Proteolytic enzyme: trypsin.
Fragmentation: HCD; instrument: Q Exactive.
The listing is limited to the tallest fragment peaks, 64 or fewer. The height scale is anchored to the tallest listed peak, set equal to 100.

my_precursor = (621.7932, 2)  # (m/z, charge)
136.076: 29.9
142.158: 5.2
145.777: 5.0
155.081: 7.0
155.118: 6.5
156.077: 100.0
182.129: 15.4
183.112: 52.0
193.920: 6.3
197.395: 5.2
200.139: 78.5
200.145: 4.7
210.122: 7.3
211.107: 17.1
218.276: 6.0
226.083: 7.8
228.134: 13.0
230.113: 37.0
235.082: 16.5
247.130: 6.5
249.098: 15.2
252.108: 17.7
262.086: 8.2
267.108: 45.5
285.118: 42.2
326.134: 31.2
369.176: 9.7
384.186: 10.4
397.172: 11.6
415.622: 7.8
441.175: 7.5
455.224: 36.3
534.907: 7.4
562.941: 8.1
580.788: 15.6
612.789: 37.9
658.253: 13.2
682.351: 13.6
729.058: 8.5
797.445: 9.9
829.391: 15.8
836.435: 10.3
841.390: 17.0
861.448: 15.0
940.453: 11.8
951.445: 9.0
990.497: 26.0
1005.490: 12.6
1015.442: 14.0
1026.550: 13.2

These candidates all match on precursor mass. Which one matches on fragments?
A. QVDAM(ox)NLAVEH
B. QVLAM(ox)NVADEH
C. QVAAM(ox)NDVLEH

A
Series b and y, matched ions: 8 for A, 4 for B and 4 for C.

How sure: confident
Interpreted peaks:
| m/z | ion |
|---|---|
| 156.077 | y1 |
| 200.139 | a2 |
| 210.122 | b2-H2O |
| 211.107 | b2-NH3 |
| 228.134 | b2 |
| 262.086 | internal M(ox)N |
| 267.108 | y2-H2O |
| 285.118 | y2 |
| 326.134 | b3-NH3 |
| 384.186 | y3 |
| 397.172 | b4-NH3 |
| 455.224 | y4 |
| 612.789 | precursor-H2O++ |
| 658.253 | b6-NH3 |
| 682.351 | y6 |
| 829.391 | y7 |
| 841.390 | b8-H2O |
| 940.453 | b9-H2O |
| 951.445 | y9-CH4SO |
| 1015.442 | y9 |